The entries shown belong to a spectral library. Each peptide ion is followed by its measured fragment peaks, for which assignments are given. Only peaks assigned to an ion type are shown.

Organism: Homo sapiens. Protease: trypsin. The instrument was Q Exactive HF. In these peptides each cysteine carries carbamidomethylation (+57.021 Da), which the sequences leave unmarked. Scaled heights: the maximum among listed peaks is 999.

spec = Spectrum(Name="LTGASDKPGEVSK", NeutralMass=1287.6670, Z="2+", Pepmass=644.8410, mz_array=[129.102, 130.087, 147.113, 159.076, 187.144, 197.128, 215.139, 216.134, 226.155, 230.114, 234.145, 244.128, 254.150, 272.159, 284.124, 315.202, 331.122, 333.214, 383.191, 470.224, 473.742, 509.264, 519.276, 527.245, 528.769, 537.774, 545.259, 579.296, 579.790, 588.298, 598.318, 616.330, 635.834, 744.424, 859.458, 946.481, 956.458, 1056.529, 1074.540], intensity_array=[480, 135, 286, 108, 568, 110, 304, 104, 41, 120, 436, 37, 327, 95, 107, 115, 42, 139, 120, 60, 109, 130, 37, 40, 62, 519, 40, 128, 39, 885, 107, 999, 129, 273, 166, 432, 75, 39, 609], ann=["y1-H2O", "y1-NH3", "y1", "internal TG", "a2", "b2-H2O", "b2", "y2-H2O", "internal KP", "internal TGA", "y2", "internal DK", "b3-H2O", "b3", "internal PGE", "y3-H2O", "internal GASD", "y3", "internal PGEV", "b10-NH3²⁺", "y9²⁺", "y10²⁺", "y5", "b6-H2O", "y11-H2O²⁺", "y11²⁺", "b6", "y12-H2O²⁺", "y12-NH3²⁺", "y12²⁺", "y6-H2O", "y6", "prec-H2O²⁺", "y7", "y8", "y9", "b10", "y11-H2O", "y11"])
How sure: 99%

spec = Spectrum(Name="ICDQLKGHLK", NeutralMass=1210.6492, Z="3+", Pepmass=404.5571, mz_array=[101.071, 110.072, 129.102, 130.086, 133.043, 147.113, 195.088, 216.097, 244.093, 251.151, 260.197, 274.121, 276.064, 308.170, 323.183, 397.256, 436.267, 454.280, 461.261, 469.777, 476.738, 517.207, 540.781, 541.277, 549.791, 582.372, 695.457, 806.491, 938.538, 952.463], intensity_array=[158, 241, 999, 483, 368, 703, 155, 55, 170, 71, 290, 54, 339, 217, 63, 74, 184, 426, 63, 171, 47, 129, 117, 145, 661, 468, 240, 125, 52, 64], ann=["immonium Q", "immonium H", "y1-H2O", "y1-NH3", "immonium C(cam)", "y1", "internal GH", "internal DQ-CO", "internal DQ", "internal HL", "y2", "b2", "internal CD", "internal GHL", "internal KGH", "y3", "y4-H2O", "y4", "y8-NH3²⁺", "y8²⁺", "b8²⁺", "b4", "y9-H2O²⁺", "y9-NH3²⁺", "y9²⁺", "y5", "y6", "y7-NH3", "y8", "b8"])
How sure: 99%